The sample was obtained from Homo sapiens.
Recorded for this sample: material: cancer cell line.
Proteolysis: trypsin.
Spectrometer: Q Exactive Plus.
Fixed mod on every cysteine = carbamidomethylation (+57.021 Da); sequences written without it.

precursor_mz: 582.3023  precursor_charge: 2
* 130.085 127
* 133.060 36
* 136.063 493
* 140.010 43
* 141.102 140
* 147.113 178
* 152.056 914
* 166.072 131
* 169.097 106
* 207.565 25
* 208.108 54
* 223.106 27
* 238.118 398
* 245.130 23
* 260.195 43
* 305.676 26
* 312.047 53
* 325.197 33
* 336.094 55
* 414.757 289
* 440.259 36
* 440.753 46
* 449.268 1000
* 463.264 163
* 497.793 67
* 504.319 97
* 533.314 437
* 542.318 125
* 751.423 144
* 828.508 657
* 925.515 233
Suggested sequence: APS[Phospho]PARPFLK, probability 99%
Chemical formula: C51H83N14O15P | Monoisotopic mass: 1162.5900 Da | Backbone bonds with an ion: 5 of 9 | Source protein: Microtubule cross-linking factor 1 (MTCL1, Q9Y4B5) | Organism: Homo sapiens | Stretches of unproven order: A1-P2, P4-R6, P7-F8
Identified fragments:
* 130.085 127 (y1-NH3)
* 133.060 36 (none)
* 136.063 493 (none)
* 140.010 43 (none)
* 141.102 140 (a2)
* 147.113 178 (y1)
* 152.056 914 (none)
* 166.072 131 (none)
* 169.097 106 (b2)
* 207.565 25 (none)
* 208.108 54 (none)
* 223.106 27 (none)
* 238.118 398 (b3-H3PO4)
* 245.130 23 (PF internal)
* 260.195 43 (y2)
* 305.676 26 (none)
* 312.047 53 (none)
* 325.197 33 (PAR internal)
* 336.094 55 (b3)
* 414.757 289 (y7^2)
* 440.259 36 (none)
* 440.753 46 (none)
* 449.268 1000 (y8-H3PO4^2)
* 463.264 163 (none)
* 497.793 67 (y9-H3PO4^2)
* 504.319 97 (y4)
* 533.314 437 (parent-H3PO4^2)
* 542.318 125 (none)
* 751.423 144 (none)
* 828.508 657 (y7)
* 925.515 233 (none)